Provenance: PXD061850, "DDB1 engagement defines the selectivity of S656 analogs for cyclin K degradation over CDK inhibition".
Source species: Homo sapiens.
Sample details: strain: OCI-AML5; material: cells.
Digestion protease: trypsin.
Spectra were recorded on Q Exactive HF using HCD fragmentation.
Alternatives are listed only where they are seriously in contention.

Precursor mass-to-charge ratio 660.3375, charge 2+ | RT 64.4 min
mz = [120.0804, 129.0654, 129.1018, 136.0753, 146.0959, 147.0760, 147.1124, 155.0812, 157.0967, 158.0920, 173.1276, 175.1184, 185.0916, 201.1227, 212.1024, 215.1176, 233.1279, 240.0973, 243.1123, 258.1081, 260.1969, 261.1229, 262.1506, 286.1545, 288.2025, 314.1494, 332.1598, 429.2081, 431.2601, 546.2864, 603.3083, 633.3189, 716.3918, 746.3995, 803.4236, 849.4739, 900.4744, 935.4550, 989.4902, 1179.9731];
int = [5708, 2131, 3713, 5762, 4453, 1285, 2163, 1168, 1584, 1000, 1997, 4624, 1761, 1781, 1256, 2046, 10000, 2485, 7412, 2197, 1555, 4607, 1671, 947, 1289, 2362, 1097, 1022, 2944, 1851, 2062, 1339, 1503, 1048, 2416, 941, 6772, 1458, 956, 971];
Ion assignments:
147.1124 y1
260.1969 y2
431.2601 y4
261.1229 b2
332.1598 b3
129.1018 y1-H2O
243.1123 b2-H2O
314.1494 b3-H2O
146.0959 a1
233.1279 a2
120.0804 immonium F
Best match: (+26)-FSASGELGNGNIK (prob. 40%); something unlisted (prob. 60%)
Precursor neutral mass: 1318.660 Da